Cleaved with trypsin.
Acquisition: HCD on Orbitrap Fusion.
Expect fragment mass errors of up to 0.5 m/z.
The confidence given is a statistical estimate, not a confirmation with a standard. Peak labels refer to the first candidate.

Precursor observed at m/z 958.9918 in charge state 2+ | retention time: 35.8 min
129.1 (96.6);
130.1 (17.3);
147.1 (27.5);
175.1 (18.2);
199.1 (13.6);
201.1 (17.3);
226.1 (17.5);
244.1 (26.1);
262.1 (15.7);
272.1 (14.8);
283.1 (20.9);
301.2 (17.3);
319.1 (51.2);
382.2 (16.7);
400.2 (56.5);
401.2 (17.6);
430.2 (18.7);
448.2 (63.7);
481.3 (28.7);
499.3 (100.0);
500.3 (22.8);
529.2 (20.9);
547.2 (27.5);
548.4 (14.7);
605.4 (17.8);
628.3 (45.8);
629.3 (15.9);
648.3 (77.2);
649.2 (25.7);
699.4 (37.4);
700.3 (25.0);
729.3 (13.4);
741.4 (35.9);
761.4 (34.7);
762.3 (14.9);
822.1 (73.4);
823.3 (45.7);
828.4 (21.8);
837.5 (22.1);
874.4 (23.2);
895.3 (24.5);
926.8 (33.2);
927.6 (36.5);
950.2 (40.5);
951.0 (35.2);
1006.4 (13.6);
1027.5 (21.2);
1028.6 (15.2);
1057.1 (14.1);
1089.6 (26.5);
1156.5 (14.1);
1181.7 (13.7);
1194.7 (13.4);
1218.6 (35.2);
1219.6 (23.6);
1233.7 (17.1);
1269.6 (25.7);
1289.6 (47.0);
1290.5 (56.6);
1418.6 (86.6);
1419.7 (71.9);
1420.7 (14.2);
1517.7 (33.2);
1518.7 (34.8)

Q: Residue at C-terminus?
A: K (lysine).

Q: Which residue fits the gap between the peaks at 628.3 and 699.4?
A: The observed gap, 71.1, agrees with the residue mass of alanine (A), 71.0.

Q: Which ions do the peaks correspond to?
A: 147.1 [y1], 262.1 [y2], 319.1 [y3], 448.2 [y4], 547.2 [y5], 648.3 [y6], 761.4 [y7], 874.4 [y8], 1089.6 [y10], 1218.6 [y11], 1289.6 [y12], 1418.6 [y13], 1517.7 [y14], 272.1 [b3], 400.2 [b4], 499.3 [b5], 628.3 [b6], 699.4 [b7], 828.4 [b8], 1156.5 [b11], 1269.6 [b12], 301.2 [y3-H2O], 430.2 [y4-H2O], 529.2 [y5-H2O], 382.2 [b4-H2O], 481.3 [b5-H2O], 129.1 [a2 or y1-H2O], 244.1 [a3 or y2-H2O], 950.2 [precursor-H2O++], 401.2 [b4 iso1], 500.3 [b5 iso1], 629.3 [b6 iso1], 649.2 [y6 iso1], 762.3 [y7 iso1], 1219.6 [y11 iso1], 1419.7 [y13 iso1], 1518.7 [y14 iso1]

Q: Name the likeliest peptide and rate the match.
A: VGDKVEAEQSLITVEGDK
Estimated probability: 99%

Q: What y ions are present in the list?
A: y1, y2, y3, y4, y5, y6, y7, y8, y10, y11, y12, y13 and y14.

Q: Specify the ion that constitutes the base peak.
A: m/z 499.3 = b5; the first 5 residues (VGDKV), charge 1+.